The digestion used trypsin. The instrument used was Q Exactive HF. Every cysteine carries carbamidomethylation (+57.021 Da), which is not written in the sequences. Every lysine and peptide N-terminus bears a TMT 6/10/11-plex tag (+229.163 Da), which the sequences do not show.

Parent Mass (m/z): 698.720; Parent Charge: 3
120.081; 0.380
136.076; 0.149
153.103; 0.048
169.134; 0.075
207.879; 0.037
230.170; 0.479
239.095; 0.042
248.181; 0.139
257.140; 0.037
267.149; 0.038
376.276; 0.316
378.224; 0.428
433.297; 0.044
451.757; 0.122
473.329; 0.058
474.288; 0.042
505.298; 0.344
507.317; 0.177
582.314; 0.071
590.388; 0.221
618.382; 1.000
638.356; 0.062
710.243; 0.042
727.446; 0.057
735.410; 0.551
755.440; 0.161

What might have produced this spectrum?
FAGLHFFNPVPMMK
Match probability: 0.99

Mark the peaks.
b4 at 618.382; y4 at 735.410; intact tag at 230.170; b5++ at 378.224; imm F at 120.081; b3 at 505.298; y1 at 376.276; a4 at 590.388; y2 at 507.317; b5 at 755.440; b6++ at 451.757; b8++ at 582.314; y3 at 638.356; a5 at 727.446

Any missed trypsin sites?
No missed sites.

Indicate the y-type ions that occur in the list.
y1, y2, y3 and y4.

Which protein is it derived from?
Hydroxyacyl-coenzyme A dehydrogenase, mitochondrial (Hadh, Q61425), residues 166 to 179.

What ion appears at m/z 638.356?
m/z 638.356 is y3: the last 3 residues (MMK), charge 1+.